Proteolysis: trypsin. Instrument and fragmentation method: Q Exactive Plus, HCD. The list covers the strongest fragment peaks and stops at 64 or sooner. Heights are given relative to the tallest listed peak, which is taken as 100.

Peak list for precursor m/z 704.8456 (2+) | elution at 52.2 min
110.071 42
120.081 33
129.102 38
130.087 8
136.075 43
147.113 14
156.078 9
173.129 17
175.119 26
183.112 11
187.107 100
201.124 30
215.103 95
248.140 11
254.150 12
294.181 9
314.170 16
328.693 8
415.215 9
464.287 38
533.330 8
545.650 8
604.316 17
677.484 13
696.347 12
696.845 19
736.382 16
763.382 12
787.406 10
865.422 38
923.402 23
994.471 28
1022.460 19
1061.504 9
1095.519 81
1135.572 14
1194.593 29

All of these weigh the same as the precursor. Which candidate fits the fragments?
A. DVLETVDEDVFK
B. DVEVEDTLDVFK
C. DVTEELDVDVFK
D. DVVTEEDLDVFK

Final answer: D, DVVTEEDLDVFK.

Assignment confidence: confident, 99%
Marked peaks:
120.081: imm F
129.102: y(1)-H2O+
130.087: y(1)-NH3+
147.113: y(1)+
173.129: internal VT-CO
183.112: internal VT-H2O
187.107: a(2)+
201.124: internal VT
215.103: b(2)+
294.181: y(2)+
314.170: b(3)+
415.215: b(4)+
736.382: y(6)+
865.422: y(7)+
994.471: y(8)+
1095.519: y(9)+
1194.593: y(10)+